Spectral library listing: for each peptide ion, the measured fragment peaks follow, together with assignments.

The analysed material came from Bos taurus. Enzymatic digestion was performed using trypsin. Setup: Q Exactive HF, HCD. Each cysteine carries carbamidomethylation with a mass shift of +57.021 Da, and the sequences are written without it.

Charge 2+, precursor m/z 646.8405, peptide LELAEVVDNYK
143.118 / 0.14
143.782 / 0.10
147.113 / 0.29 y1
157.134 / 0.13 int LA-28
159.091 / 0.11
159.112 / 0.22
171.113 / 0.12
175.119 / 0.17
183.113 / 0.10
185.129 / 0.12 int LA
185.165 / 0.38
199.181 / 0.15
200.140 / 0.37
201.124 / 0.40
213.159 / 0.13
215.139 / 0.84 a2
227.176 / 0.15
228.134 / 0.14
243.134 / 1.00 b2
246.182 / 0.11
250.119 / 0.11
261.158 / 0.10
270.145 / 0.17
278.118 / 0.12
303.988 / 0.47
314.171 / 0.14 int ELA
356.220 / 0.26 b3
357.178 / 0.21
424.217 / 0.16 y3
447.232 / 0.20
539.245 / 0.21 y4
625.617 / 0.12
629.387 / 0.20
638.313 / 0.46 y5
690.361 / 0.22
691.749 / 0.13
704.364 / 0.16
710.355 / 0.11
737.385 / 0.36 y6
783.475 / 0.32
789.447 / 0.16
823.440 / 0.19
855.435 / 0.21
866.432 / 0.47 y7
867.422 / 0.27
936.503 / 0.19
937.467 / 0.62 y8
1049.511 / 0.15
1050.545 / 0.64 y9
1080.571 / 0.13
Estimated confidence: very high, 99%

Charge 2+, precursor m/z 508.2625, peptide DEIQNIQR
147.113 / 0.18
157.097 / 0.28
159.112 / 0.07
171.113 / 0.10
173.129 / 0.22
175.119 / 0.33 y1
181.061 / 0.10
185.092 / 0.06
187.108 / 0.08
197.129 / 0.07
199.072 / 0.11
201.123 / 0.15
215.139 / 0.07
217.082 / 0.46 a2
218.150 / 0.30
224.103 / 0.13
233.128 / 0.08
242.150 / 0.08
244.129 / 0.13
245.076 / 0.73 b2
258.145 / 0.07
282.181 / 0.16
286.151 / 0.07 y2-17
303.177 / 0.18 y2
303.968 / 0.09
304.009 / 0.08
320.679 / 0.10
333.176 / 0.07
386.714 / 0.69
408.219 / 0.07
416.262 / 0.13 y3
421.223 / 0.14
430.230 / 0.11
432.535 / 0.10
446.239 / 0.08
451.724 / 0.15
513.269 / 0.07
519.277 / 0.18
530.303 / 0.47 y4
555.270 / 0.11
574.296 / 0.20
575.291 / 0.06
616.300 / 0.10
618.342 / 0.12
624.299 / 0.09
628.309 / 0.07
640.353 / 0.07
641.336 / 0.19 y5-17
642.328 / 0.09
645.329 / 0.44
648.300 / 0.09
658.363 / 1.00 y5
669.336 / 0.06
675.370 / 0.29
716.370 / 0.76
754.386 / 0.16
771.453 / 0.38 y6
772.431 / 0.48
773.421 / 0.13
805.371 / 0.07
815.433 / 0.20
902.469 / 0.24
916.475 / 0.23
917.452 / 0.09
Estimated confidence: very high, 99%